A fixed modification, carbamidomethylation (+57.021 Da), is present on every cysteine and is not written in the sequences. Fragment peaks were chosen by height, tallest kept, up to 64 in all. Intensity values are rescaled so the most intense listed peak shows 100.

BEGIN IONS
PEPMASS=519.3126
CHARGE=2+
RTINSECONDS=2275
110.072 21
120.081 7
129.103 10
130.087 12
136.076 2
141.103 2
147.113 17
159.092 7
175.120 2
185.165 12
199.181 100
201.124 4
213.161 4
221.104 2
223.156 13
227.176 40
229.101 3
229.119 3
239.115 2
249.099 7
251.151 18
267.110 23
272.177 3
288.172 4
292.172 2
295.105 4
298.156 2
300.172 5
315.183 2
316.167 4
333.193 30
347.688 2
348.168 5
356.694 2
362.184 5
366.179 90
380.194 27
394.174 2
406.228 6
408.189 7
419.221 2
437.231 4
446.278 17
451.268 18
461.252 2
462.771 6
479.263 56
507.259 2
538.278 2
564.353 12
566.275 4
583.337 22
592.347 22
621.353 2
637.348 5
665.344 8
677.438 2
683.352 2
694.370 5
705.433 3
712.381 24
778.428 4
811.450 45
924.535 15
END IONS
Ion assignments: y1 +K (147.113) | y2 +W (333.193) | y3 +I (446.278) | y4 +H (583.337) | y4^2+ (292.172) | y5 +E (712.381) | y5^2+ (356.694) | y6 +V (811.450) | y6^2+ (406.228) | y7 +L (924.535) | y7^2+ (462.771) | b2 +LL (227.176) | b5 +VEH (592.347) | b6 +I (705.433) | y1-18 (129.103) | y1-17 (130.087) | y2-18 (315.183) | y2-17 (316.167) | y5-18 (694.370) | y5-18^2+ (347.688) | a2 (199.181) | a5 (564.353) | a6 (677.438) | int LV-28 (185.165) | int VE-28 (201.124) | int LV (213.161) | int HI-28 (223.156) | int VE (229.119) | int EH-28 (239.115) | int EH-18 (249.099) | int HI (251.151) | int EH (267.110) | int IW-28 (272.177) | int IW (300.172) | int VEH-18 (348.168) | int EHI-18 (362.184) | int VEH (366.179) | int EHI (380.194) | int HIW (437.231) | int LVEH (479.263) | int EHIW (566.275) | immonium H (110.072) | immonium W (159.092)
Rank 1: LLVEHIWK
Assignment confidence: 99%
Chemical formula: C51H80N12O11
Calculated mass: 1036.6070 Da
Precursor mass error: +3.6 ppm
Intensity explained: 89%
Bonds covered: 7 of 7
Precursor neutral mass: 1036.611 Da
Residues whose order the peaks leave open: none

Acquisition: Biological source: Homo sapiens. Digested with trypsin. Fragment ions were generated by HCD.